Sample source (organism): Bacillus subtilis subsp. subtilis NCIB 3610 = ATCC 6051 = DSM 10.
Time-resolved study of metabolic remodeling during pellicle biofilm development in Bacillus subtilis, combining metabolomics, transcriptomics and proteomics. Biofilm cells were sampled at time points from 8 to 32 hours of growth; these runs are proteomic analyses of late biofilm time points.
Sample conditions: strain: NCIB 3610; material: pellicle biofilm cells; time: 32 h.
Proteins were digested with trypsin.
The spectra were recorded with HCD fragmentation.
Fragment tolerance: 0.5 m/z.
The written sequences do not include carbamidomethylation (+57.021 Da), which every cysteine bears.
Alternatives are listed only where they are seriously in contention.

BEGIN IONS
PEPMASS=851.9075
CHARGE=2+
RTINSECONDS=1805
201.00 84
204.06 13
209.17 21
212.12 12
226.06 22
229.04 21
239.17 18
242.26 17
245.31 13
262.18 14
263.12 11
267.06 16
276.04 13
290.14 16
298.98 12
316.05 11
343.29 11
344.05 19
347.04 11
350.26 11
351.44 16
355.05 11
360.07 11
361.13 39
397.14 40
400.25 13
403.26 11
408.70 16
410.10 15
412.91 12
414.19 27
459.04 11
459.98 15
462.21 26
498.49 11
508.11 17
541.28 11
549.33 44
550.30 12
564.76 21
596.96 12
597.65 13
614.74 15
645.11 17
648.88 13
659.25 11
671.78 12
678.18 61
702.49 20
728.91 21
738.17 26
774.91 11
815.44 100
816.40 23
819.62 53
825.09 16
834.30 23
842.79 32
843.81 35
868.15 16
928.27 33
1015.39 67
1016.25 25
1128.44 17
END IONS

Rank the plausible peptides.
* EVADCLSLHESTVSR, 99%

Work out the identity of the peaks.
262.18 (y2); 361.13 (y3); 462.21 (y4); 549.33 (y5); 678.18 (y6); 815.44 (y7); 928.27 (y8); 1015.39 (y9); 1128.44 (y10); 564.76 (y10++); 702.49 (y12++); 229.04 (b2); 344.05 (y3-NH3); 397.14 (b4-H2O); 201.00 (a2); 842.79 (precursor-H2O++); 843.81 (precursor-NH3++); 550.30 (y5 13C); 816.40 (y7 13C); 1016.25 (y9 13C)

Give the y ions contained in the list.
y2, y3, y4, y5, y6, y7, y8, y9, y10 and y12.